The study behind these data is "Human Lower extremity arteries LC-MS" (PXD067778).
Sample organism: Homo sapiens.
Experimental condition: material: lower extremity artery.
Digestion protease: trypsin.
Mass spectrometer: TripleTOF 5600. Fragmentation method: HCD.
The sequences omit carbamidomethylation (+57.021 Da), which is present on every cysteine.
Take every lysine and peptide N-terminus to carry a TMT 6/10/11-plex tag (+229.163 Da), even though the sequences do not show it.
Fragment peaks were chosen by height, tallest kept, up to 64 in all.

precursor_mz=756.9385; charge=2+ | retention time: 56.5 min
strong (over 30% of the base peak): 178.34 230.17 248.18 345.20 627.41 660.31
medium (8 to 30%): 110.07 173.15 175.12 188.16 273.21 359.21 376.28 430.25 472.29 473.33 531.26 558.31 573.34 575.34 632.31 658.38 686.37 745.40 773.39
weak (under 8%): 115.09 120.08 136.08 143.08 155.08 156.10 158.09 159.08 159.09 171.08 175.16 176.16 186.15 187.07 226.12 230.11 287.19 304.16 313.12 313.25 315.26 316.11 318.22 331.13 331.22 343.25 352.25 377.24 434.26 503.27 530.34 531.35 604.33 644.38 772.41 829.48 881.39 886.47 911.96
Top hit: N(+0.98)GEEIIPGPK
Chance of being right: 99%
Monoisotopic mass: 1511.8601 Da
Precursor error: +1.5 ppm
Bond coverage: 7 of 9
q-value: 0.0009
Protein match: Myosin-binding protein C, slow-type (MYBPC1, Q00872)
Organism: Homo sapiens
Measured neutral mass: 1511.862 Da
Fragment ions:
230.17  intact tag
316.11  int. GEE
345.20  b1
376.28  y1
473.33  y2
503.27  a3
531.26  b3
627.41  y4
632.31  a4
660.31  b4
745.40  a5
773.39  b5
886.47  b6